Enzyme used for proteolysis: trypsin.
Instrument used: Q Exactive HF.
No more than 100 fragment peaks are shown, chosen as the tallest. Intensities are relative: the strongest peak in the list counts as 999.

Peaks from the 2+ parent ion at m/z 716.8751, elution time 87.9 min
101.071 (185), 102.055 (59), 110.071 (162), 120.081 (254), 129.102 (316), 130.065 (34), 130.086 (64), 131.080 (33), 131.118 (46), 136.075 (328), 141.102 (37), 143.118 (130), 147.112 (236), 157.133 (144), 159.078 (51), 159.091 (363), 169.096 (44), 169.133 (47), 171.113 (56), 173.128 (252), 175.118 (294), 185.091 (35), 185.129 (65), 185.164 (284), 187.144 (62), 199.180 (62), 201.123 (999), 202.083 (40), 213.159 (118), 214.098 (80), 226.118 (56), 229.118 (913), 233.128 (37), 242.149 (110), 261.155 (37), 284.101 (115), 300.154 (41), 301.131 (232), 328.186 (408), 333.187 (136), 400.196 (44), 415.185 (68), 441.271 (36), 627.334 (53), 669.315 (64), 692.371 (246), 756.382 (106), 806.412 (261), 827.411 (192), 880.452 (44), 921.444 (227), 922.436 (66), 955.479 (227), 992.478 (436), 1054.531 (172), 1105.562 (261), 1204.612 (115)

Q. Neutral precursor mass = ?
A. Neutral mass = 2 × (m/z − 1.00728) = 1431.736 Da.

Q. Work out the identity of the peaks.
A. 175.118 y1, 333.187 y3, 692.371 y6, 806.412 y7, 921.444 y8, 992.478 y9, 1105.562 y10, 229.118 b2, 328.186 b3, 441.271 b4, 627.334 b6, 201.123 a2, 131.080 internal SA-CO, 157.133 internal IA-CO, 159.078 internal SA, 185.129 internal IA, 185.164 internal IV-CO, 213.159 internal IV, 300.154 internal IAD, 136.075 Imm-Y

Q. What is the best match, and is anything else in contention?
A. DIVIADNPYVSAR (high)

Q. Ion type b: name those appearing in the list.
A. b2, b3, b4 and b6.